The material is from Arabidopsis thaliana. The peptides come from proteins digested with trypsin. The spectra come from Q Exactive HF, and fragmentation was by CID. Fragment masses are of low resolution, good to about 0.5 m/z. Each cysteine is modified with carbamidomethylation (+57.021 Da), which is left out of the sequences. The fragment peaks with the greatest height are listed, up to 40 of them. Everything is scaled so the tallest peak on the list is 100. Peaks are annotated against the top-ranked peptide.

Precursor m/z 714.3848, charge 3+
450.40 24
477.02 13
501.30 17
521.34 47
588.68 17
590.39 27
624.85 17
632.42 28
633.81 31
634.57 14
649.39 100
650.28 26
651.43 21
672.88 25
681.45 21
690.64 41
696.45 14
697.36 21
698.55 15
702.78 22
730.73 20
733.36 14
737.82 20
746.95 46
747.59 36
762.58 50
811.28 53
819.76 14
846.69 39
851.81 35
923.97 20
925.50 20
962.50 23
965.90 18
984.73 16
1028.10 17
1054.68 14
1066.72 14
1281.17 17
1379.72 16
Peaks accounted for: {"y3 +QM(+15.99)R": 450.40, "y4 +A": 521.34, "y5 +Q": 649.39, "y6 +L": 762.58, "y8 +SL": 962.50, "y12(2+)": 730.73, "y14(2+) +EI": 851.81, "b9": 1066.72, "b10(2+) +L": 590.39, "b11(2+) +S": 633.81, "b12 +L": 1379.72, "b12(2+)": 690.64, "b13(2+) +L": 746.95, "b14(2+) +Q": 811.28, "b15(2+) +A": 846.69, "y5-NH3": 632.42, "b11-H2O(2+)": 624.85, "b12-H2O(2+)": 681.45, "y5 M+1": 650.28}
Hits:
#1 PDNLEILRDLSLLQAQM(+15.99)R (confidence 99%)
Mods: oxidation on M17 | Monoisotopic mass: 2140.1310 Da | Precursor error: +0.7 ppm | Bond coverage: 9 of 17 | Measured neutral mass: 2140.133 Da | Termini: one end was not made by the enzyme | Residues whose order the peaks leave open: P1-L4, E5-I6, L7-D9, Q16-R18